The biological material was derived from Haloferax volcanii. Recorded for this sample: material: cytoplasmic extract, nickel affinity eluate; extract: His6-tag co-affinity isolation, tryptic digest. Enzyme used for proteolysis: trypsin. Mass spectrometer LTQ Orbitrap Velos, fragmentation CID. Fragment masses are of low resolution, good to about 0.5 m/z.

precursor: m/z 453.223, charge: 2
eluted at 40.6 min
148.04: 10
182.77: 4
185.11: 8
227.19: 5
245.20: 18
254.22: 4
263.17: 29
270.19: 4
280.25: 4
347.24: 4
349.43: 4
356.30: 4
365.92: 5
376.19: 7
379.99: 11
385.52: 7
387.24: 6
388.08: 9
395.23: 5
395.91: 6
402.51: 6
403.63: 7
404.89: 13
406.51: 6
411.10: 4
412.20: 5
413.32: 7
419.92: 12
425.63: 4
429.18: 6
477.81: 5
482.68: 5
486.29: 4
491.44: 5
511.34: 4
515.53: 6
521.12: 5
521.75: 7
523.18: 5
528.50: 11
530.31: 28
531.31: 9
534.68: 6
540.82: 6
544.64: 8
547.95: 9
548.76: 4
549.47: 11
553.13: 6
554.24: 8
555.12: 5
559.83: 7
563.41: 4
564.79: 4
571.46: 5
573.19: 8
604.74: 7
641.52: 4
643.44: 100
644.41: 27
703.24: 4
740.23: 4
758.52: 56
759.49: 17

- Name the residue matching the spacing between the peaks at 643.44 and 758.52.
  With a residue mass of 115.03, aspartate (D) matches the gap of 115.08.

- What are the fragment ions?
  - 148.04: y1
- 263.17: y2
- 376.19: y3
- 270.19: b2
- 530.31: b4
- 643.44: b5
- 758.52: b6
- 379.99: b6++
- 531.31: b4 iso1
- 644.41: b5 iso1
- 759.49: b6 iso1

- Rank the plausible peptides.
  LREMIDE, probability 90%